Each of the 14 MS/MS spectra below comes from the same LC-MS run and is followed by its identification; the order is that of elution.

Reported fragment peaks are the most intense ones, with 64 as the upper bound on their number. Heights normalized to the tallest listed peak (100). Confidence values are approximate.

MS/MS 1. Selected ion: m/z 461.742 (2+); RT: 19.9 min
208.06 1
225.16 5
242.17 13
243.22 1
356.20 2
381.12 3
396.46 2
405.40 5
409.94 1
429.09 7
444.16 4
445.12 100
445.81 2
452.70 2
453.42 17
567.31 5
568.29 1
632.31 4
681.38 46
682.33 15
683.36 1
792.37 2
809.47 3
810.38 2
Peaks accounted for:
| m/z | ion |
|---|---|
| 381.12 | y(3) +YAK |
| 567.31 | y(5) +GE |
| 681.38 | y(6) +N |
| 809.47 | y(7) +Q |
| 405.40 | y(7)^2+ |
| 242.17 | b(2) +IQ |
| 356.20 | b(3) +N |
| 792.37 | y(7)-17 |
| 225.16 | b(2)-17 |
| 568.29 | y(5) isotope |
| 682.33 | y(6) isotope |
Possible sequences:
1. IQNGEYAK [99%]
Molecular formula: C40H63N11O14 | Calculated monoisotopic mass: 921.4556 Da | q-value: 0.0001 | Stretches of unproven order: G4-E5, Y6-K8

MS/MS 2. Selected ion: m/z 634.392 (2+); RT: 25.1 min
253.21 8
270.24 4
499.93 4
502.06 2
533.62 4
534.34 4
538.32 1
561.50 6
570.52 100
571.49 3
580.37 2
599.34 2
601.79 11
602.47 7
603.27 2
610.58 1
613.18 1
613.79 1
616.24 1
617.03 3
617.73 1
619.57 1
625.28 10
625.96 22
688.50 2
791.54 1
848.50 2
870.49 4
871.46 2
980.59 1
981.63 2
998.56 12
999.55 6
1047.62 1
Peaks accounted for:
| m/z | ion |
|---|---|
| 998.56 | y(11) |
| 499.93 | y(11)^2+ |
| 270.24 | b(2) +LR |
| 561.50 | b(12)^2+ |
| 253.21 | b(2)-17 |
| 625.28 | parent-18^2+ |
| 999.55 | y(11) isotope |
Possible sequences:
1. LRPGRGIGSGLGK [90%]
Molecular formula: C54H98N20O15 | Calculated monoisotopic mass: 1266.7521 Da | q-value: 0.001 | Stretches of unproven order: L1-R2, P3-G12

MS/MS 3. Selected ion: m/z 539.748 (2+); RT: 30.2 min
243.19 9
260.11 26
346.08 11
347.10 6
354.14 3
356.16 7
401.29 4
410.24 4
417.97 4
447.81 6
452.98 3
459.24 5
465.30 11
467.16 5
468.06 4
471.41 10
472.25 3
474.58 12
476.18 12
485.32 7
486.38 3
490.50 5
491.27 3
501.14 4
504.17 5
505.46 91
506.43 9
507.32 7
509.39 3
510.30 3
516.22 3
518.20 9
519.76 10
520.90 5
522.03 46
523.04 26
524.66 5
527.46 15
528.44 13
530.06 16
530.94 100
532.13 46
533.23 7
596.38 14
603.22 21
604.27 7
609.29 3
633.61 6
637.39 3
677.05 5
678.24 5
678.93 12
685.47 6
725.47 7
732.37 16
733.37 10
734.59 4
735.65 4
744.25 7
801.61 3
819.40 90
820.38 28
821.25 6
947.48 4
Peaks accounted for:
| m/z | ion |
|---|---|
| 346.08 | y(3) +NGR |
| 603.22 | y(5) +AW |
| 732.37 | y(6) +E |
| 819.40 | y(7) +S |
| 410.24 | y(7)^2+ |
| 947.48 | y(8) +Q |
| 260.11 | b(2) +MQ |
| 476.18 | b(4) +SE |
| 465.30 | y(8)-18^2+ |
| 243.19 | b(2)-17 |
| 459.24 | b(4)-17 |
| 530.94 | parent-18^2+ |
| 604.27 | y(5) isotope |
| 820.38 | y(7) isotope |
Possible sequences:
1. MQSEAWNGR [99%]
Molecular formula: C44H67N15O15S | Calculated monoisotopic mass: 1077.4662 Da | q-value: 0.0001 | Stretches of unproven order: A5-W6, N7-R9

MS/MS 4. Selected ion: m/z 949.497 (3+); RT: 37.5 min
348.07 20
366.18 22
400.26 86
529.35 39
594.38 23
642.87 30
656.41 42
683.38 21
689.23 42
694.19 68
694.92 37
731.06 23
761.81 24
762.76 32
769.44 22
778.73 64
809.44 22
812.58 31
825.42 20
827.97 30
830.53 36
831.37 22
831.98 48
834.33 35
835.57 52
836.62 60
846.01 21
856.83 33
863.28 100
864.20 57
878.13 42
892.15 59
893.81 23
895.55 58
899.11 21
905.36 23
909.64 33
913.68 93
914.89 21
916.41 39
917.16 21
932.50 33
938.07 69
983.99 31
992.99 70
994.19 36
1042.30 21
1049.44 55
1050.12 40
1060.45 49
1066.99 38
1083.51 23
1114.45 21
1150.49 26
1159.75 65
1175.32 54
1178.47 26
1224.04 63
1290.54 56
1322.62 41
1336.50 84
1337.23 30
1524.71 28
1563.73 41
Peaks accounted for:
| m/z | ion |
|---|---|
| 529.35 | y(4) |
| 830.53 | y(7) +GED |
| 1060.45 | y(9) +ET |
| 1175.32 | y(10) +D |
| 1290.54 | y(11) +D |
| 895.55 | y(16)^2+ |
| 992.99 | y(18)^2+ +PP |
| 1049.44 | y(19)^2+ +N |
| 1224.04 | y(22)^2+ +VLH |
| 916.41 | y(24)^3+ +YH |
| 400.26 | b(3) +VYH |
| 863.28 | b(7) |
| 642.87 | b(11)^2+ |
| 778.73 | b(14)^2+ +SGK |
| 836.62 | b(15)^2+ +D |
| 893.81 | b(16)^2+ +D |
| 1159.75 | b(21)^2+ |
| 1336.50 | b(24)^2+ +LIQ |
| 1042.30 | y(9)-18 |
| 594.38 | b(5)-18 |
| 1150.49 | b(21)-18^2+ |
| 864.20 | b(7) isotope |
Possible sequences:
1. VYHVLHNPPKVSGKDDETGEDLIQR [99%]
Molecular formula: C124H196N36O41 | Calculated monoisotopic mass: 2845.4359 Da | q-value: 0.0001 | Stretches of unproven order: Y2-H3, V4-H6, K10-V11, S12-K14, E17-T18, G19-D21, L22-Q24

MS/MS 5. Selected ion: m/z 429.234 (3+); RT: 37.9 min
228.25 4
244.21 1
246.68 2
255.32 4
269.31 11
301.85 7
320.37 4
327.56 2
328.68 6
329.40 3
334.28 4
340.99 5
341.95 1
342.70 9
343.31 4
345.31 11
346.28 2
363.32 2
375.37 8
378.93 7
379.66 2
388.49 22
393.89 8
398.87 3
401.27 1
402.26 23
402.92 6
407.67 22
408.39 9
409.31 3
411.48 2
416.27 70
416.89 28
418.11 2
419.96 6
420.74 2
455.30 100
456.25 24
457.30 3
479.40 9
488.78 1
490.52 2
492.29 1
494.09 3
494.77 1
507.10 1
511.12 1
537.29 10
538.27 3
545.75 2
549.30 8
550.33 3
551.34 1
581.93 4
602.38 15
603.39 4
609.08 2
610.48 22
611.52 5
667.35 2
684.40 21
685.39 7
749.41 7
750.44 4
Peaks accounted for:
| m/z | ion |
|---|---|
| 455.30 | y(4) |
| 602.38 | y(5) +F |
| 301.85 | y(5)^2+ |
| 749.41 | y(6) +F |
| 375.37 | y(6)^2+ |
| 537.29 | b(5) |
| 269.31 | b(5)^2+ |
| 684.40 | b(6) +F |
| 342.70 | b(6)^2+ |
| 416.27 | b(7)^2+ +F |
| 456.25 | y(4) isotope |
| 538.27 | b(5) isotope |
| 603.39 | y(5) isotope |
| 685.39 | b(6) isotope |
| 750.44 | y(6) isotope |
Possible sequences:
1. VHTAQFFPNPK [99%]
Molecular formula: C61H88N16O15 | Calculated monoisotopic mass: 1284.6615 Da | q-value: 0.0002 | Stretches of unproven order: V1-Q5, P8-K11

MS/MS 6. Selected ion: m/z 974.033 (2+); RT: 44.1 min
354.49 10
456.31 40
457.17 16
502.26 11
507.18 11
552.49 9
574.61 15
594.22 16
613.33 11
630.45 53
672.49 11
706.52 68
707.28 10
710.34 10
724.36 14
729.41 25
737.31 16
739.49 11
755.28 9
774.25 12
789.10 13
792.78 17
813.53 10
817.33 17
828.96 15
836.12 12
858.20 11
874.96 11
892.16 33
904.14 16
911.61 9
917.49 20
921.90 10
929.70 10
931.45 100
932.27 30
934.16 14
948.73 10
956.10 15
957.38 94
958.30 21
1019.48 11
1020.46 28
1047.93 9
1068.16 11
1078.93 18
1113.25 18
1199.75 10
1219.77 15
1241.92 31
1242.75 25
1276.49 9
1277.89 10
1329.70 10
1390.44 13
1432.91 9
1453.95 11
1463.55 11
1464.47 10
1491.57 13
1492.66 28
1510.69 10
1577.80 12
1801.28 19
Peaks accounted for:
| m/z | ion |
|---|---|
| 456.31 | y(4) |
| 1241.92 | y(12) |
| 706.52 | b(6) |
| 1019.48 | b(9) +NAQ |
| 1219.77 | b(11) +SI |
| 911.61 | y(9)-17 |
| 574.61 | b(5)-17 |
| 892.16 | b(17)-18^2+ |
| 457.17 | y(4) isotope |
| 1242.75 | y(12) isotope |
Possible sequences:
1. SRIYADNAQSIGNTPLVK [90%]
Molecular formula: C84H139N25O28 | Calculated monoisotopic mass: 1946.0221 Da | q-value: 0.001 | Stretches of unproven order: S1-D6, N7-Q9, S10-I11, G12-T14, P15-K18

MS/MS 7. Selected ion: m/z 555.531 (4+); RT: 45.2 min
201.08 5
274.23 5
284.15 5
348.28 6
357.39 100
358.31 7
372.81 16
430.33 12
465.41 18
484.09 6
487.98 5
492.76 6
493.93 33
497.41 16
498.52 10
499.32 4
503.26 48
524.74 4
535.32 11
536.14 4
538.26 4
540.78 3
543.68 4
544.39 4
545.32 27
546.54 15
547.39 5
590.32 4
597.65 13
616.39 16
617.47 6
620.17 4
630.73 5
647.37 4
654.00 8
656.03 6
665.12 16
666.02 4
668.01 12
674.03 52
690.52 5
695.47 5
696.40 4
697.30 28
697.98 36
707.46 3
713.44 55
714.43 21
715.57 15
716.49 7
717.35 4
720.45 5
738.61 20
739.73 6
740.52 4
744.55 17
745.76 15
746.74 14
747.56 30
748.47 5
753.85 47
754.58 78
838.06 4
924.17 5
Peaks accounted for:
| m/z | ion |
|---|---|
| 274.23 | y(2) +VR |
| 430.33 | y(4) +GV |
| 545.32 | y(5) +D |
| 616.39 | y(6) +A |
| 713.44 | y(7) +P |
| 357.39 | y(7)^2+ |
| 674.03 | y(18)^3+ |
| 201.08 | b(2) +AE |
| 697.30 | b(12)^2+ |
| 753.85 | b(13)^2+ +I |
| 503.26 | b(13)^3+ |
| 535.32 | b(14)^3+ +P |
| 838.06 | b(15)^2+ +A |
| 597.65 | b(16)^3+ +D |
| 924.17 | b(17)^2+ +G |
| 695.47 | y(7)-18 |
| 617.47 | y(6) isotope |
| 714.43 | y(7) isotope |
Possible sequences:
1. AEEYGSHDKTFQIPADGVVR [99%]
Molecular formula: C97H147N27O33 | Calculated monoisotopic mass: 2218.0655 Da | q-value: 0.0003 | Stretches of unproven order: A1-E2, E3-Q12, V19-R20

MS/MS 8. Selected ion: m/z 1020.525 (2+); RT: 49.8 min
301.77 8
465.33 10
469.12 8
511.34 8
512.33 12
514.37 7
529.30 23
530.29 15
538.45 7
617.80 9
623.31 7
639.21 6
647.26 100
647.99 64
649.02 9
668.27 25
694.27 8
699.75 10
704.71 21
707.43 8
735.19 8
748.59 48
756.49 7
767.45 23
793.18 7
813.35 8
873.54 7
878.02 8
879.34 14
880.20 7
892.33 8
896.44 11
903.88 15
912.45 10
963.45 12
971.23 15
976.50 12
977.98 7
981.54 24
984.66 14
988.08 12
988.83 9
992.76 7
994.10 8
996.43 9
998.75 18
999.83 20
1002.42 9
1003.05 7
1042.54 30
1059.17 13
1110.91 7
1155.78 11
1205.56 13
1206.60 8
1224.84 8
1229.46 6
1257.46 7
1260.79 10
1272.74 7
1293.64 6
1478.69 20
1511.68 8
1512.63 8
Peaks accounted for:
| m/z | ion |
|---|---|
| 529.30 | y(5) |
| 912.45 | y(8) +QVR |
| 1293.64 | y(11) +AYF |
| 647.26 | y(11)^2+ |
| 748.59 | y(13)^2+ +SD |
| 971.23 | y(17)^2+ |
| 981.54 | b(9) |
| 1511.68 | b(13) |
| 756.49 | b(13)^2+ |
| 511.34 | y(5)-18 |
| 512.33 | y(5)-17 |
| 767.45 | y(7)-17 |
| 1042.54 | y(9)-17 |
| 1205.56 | y(10)-17 |
| 1478.69 | y(13)-17 |
| 963.45 | b(9)-18 |
| 1206.60 | y(10)-17 isotope |
| 1512.63 | b(13) isotope |
Possible sequences:
1. VTSQESDAYFQVRPLGSR [90%]
Molecular formula: C88H138N26O30 | Calculated monoisotopic mass: 2039.0072 Da | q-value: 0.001 | Stretches of unproven order: T2-E5, S6-D7, A8-Y9, Q11-R13, P14-R18

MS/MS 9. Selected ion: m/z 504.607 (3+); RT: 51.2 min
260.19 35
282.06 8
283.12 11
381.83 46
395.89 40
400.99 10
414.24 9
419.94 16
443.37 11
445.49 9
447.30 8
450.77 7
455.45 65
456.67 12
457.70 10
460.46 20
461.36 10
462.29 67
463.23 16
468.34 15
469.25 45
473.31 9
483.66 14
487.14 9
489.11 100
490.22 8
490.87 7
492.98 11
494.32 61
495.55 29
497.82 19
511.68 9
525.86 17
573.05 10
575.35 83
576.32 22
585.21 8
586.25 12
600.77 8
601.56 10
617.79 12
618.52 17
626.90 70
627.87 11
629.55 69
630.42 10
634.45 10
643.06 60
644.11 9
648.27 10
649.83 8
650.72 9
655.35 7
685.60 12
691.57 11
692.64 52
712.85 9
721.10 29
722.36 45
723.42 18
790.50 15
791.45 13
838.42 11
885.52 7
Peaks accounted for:
| m/z | ion |
|---|---|
| 260.19 | y(2) +LK |
| 462.29 | y(4) +SD |
| 575.35 | y(5) +L |
| 722.36 | y(6) +F |
| 885.52 | y(7) +Y |
| 443.37 | y(7)^2+ |
| 643.06 | y(10)^2+ +DRQ |
| 692.64 | y(11)^2+ +V |
| 721.10 | y(12)^2+ +G |
| 395.89 | b(7)^2+ |
| 469.25 | b(8)^2+ +F |
| 525.86 | b(9)^2+ +L |
| 626.90 | b(11)^2+ +SD |
| 463.23 | y(4) isotope |
| 576.32 | y(5) isotope |
| 723.42 | y(6) isotope |
Possible sequences:
1. AGVDRQYFLSDLK [99%]
Molecular formula: C68H106N18O21 | Calculated monoisotopic mass: 1510.7780 Da | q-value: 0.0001 | Stretches of unproven order: D4-Q6, S10-D11, L12-K13

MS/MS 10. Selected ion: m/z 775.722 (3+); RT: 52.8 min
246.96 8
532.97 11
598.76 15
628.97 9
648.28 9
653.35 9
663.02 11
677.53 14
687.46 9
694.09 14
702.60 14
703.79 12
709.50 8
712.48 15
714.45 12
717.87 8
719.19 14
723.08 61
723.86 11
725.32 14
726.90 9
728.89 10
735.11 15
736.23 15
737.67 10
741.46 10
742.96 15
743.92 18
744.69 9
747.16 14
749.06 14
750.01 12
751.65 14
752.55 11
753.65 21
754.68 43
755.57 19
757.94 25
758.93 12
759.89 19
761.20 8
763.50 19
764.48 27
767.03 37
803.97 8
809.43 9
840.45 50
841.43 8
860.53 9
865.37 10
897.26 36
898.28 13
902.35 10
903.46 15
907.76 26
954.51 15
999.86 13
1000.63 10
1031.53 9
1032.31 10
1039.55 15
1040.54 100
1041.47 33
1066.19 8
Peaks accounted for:
| m/z | ion |
|---|---|
| 902.35 | y(8) |
| 1039.55 | y(9) +H |
| 677.53 | y(13)^2+ |
| 735.11 | y(14)^2+ +D |
| 897.26 | y(17)^2+ +NPL |
| 712.48 | b(14)^2+ |
| 954.51 | y(18)^2+ or b(9)-18 |
Possible sequences:
1. VM[+15.9949]NGDNPLDASGVHPEAYPVVK [95%]
Molecular formula: C101H157N27O34S | Calculated monoisotopic mass: 2324.1107 Da | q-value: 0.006 | Stretches of unproven order: V1-D5, N6-L8, A10-V13, P15-K22

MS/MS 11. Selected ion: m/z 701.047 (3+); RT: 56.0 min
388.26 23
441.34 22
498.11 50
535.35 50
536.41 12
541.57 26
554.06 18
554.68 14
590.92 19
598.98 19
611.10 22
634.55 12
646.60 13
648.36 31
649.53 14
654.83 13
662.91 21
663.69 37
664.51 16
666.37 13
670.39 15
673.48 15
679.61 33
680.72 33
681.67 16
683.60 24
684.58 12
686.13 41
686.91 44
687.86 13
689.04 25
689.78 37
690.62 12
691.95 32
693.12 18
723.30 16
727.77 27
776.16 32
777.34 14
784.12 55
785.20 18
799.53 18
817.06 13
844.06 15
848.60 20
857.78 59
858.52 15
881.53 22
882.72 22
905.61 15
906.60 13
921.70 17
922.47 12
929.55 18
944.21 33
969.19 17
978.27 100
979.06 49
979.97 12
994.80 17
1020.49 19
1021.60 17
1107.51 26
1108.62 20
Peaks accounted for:
| m/z | ion |
|---|---|
| 388.26 | y(3) +QLK |
| 535.35 | y(4) +M[+15.9949] |
| 648.36 | y(5) +L |
| 905.61 | y(7) +EQ |
| 1020.49 | y(8) +D |
| 1107.51 | y(9) +S |
| 611.10 | y(10)^2+ +L |
| 646.60 | y(11)^2+ +A |
| 689.78 | y(12)^2+ +S |
| 723.30 | b(7) |
| 441.34 | b(9)^2+ +SA |
| 498.11 | b(10)^2+ +L |
| 541.57 | b(11)^2+ +S |
| 598.98 | b(12)^2+ +D |
| 663.69 | b(13)^2+ +E |
| 784.12 | b(15)^2+ +QL |
| 857.78 | b(16)^2+ +M[+15.9949] |
| 921.70 | b(17)^2+ +Q |
| 978.27 | b(18)^2+ +L |
| 848.60 | b(16)-18^2+ |
| 536.41 | y(4) isotope |
| 649.53 | y(5) isotope |
| 1108.62 | y(9) isotope |
Possible sequences:
1. ARLPEGVSALSDEQLM[+15.9949]QLK [99%]
Molecular formula: C89H153N25O31S | Calculated monoisotopic mass: 2100.0885 Da | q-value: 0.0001 | Stretches of unproven order: A1-V7

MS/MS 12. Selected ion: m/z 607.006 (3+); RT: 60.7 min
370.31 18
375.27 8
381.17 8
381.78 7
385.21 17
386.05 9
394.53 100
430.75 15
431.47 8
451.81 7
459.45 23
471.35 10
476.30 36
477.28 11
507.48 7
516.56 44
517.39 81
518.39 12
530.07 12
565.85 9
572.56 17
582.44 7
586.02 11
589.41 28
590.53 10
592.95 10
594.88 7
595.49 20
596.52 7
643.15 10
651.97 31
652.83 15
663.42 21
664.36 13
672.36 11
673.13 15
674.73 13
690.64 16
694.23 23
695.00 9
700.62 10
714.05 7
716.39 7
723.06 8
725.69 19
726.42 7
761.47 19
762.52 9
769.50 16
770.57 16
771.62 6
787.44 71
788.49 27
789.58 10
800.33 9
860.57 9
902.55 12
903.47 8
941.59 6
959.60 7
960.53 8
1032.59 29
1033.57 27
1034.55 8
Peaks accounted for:
| m/z | ion |
|---|---|
| 375.27 | y(3) +ISR |
| 476.30 | y(4) +T |
| 589.41 | y(5) +L |
| 787.44 | y(7) +PT |
| 394.53 | y(7)^2+ |
| 902.55 | y(8) +D |
| 451.81 | y(8)^2+ |
| 959.60 | y(9) +G |
| 530.07 | y(10)^2+ +V |
| 651.97 | y(12)^2+ +PM[+15.9949] |
| 725.69 | y(13)^2+ +F |
| 370.31 | b(3) +KLQ |
| 517.39 | b(4) +F |
| 761.47 | b(6) +PM[+15.9949] |
| 860.57 | b(7) +V |
| 459.45 | b(8)^2+ +G |
| 1032.59 | b(9) +D |
| 516.56 | b(9)^2+ |
| 723.06 | b(13)^2+ |
| 769.50 | y(7)-18 |
| 941.59 | y(9)-18 |
| 716.39 | y(13)-18^2+ |
| 663.42 | b(12)-18^2+ |
| 714.05 | b(13)-18^2+ |
| 477.28 | y(4) isotope |
| 518.39 | b(4) isotope |
| 590.53 | y(5) isotope |
| 762.52 | b(6) isotope |
| 788.49 | y(7) isotope |
| 903.47 | y(8) isotope |
Possible sequences:
1. KLQFPM[+15.9949]VGDPTLTISR [99%]
Molecular formula: C81H135N21O24S | Calculated monoisotopic mass: 1817.9710 Da | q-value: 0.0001 | Stretches of unproven order: K1-Q3, P5-M6, P10-T11, I14-R16

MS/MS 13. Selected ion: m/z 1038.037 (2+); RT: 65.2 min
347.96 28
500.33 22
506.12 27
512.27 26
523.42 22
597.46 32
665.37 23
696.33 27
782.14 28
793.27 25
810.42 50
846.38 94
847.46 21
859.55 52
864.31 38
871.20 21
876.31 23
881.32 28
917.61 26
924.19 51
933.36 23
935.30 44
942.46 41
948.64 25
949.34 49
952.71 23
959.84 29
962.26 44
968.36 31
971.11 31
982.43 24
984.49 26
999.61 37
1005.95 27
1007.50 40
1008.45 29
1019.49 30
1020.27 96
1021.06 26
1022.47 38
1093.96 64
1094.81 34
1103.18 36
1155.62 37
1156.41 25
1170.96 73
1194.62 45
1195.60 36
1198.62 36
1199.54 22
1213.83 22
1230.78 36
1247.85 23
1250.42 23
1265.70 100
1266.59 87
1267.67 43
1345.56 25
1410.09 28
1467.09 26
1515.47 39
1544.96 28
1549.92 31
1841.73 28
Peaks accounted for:
| m/z | ion |
|---|---|
| 859.55 | y(8) |
| 1194.62 | y(11) +TSF |
| 1265.70 | y(12) +A |
| 1549.92 | y(15) +ANV |
| 810.42 | b(7) |
| 881.32 | b(8) +A |
| 982.43 | b(9) +T |
| 793.27 | b(7)-17 |
| 1198.62 | b(11)-18 |
| 1195.60 | y(11) isotope |
| 1266.59 | y(12) isotope |
Possible sequences:
1. IHDC[+57.0215]ANVATSFPNFVALAK [90%]
Molecular formula: C93H143N25O27S | Calculated monoisotopic mass: 2074.0306 Da | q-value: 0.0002 | Stretches of unproven order: I1-C4, A5-V7, S10-F11, P12-K19

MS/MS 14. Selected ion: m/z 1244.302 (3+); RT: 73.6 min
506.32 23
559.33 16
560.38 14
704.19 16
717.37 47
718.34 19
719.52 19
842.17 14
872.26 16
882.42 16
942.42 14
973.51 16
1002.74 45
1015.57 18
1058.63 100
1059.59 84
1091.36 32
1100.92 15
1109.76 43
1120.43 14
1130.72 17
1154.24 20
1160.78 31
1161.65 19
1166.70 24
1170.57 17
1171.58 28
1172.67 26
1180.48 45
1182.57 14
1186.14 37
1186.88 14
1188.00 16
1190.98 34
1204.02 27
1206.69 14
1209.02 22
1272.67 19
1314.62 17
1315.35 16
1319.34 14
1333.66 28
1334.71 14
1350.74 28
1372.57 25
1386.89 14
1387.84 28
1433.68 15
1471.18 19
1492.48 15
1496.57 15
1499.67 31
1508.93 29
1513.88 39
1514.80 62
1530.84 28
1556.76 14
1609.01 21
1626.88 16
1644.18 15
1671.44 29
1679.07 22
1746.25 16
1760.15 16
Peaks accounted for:
| m/z | ion |
|---|---|
| 559.33 | y(6) |
| 717.37 | y(8) +GT |
| 1058.63 | y(12) |
| 1171.58 | y(13) +I |
| 1386.89 | y(15) +SQ |
| 1530.84 | y(17) +GS |
| 1109.76 | y(24)^2+ |
| 1190.98 | y(25)^2+ +Y |
| 1272.67 | y(26)^2+ +Y |
| 1514.80 | y(31)^2+ |
| 1350.74 | b(12) |
| 1513.88 | b(13) +Y |
| 1644.18 | b(32)^2+ |
| 1002.74 | y(22)-18^2+ |
| 1170.57 | b(11)-17 |
| 1333.66 | b(12)-17 |
| 718.34 | y(8) isotope |
| 1059.59 | y(12) isotope |
| 1172.67 | y(13) isotope |
| 1334.71 | b(12)-17 isotope |
Possible sequences:
1. QLQDFAADKGLYYPVDFASAGSSQIGGNIGTNAGGIK [90%]
Molecular formula: C165H252N44O55 | Calculated monoisotopic mass: 3729.8275 Da | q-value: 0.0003 | Stretches of unproven order: Q1-A6, A7-L11, P14-A20, G21-S22, S23-Q24, G26-I29, G30-T31, A33-K37

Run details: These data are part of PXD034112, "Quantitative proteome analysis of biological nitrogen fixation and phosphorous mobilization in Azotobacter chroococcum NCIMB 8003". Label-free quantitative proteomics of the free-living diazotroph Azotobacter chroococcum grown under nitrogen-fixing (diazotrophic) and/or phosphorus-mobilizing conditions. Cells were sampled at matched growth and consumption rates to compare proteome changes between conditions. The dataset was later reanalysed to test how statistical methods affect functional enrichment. Proteins were cut into peptides with trypsin. Tandem mass spectra were obtained on Orbitrap Fusion by means of CID fragmentation. Low-resolution MS/MS; allow 0.5 m/z on fragment masses.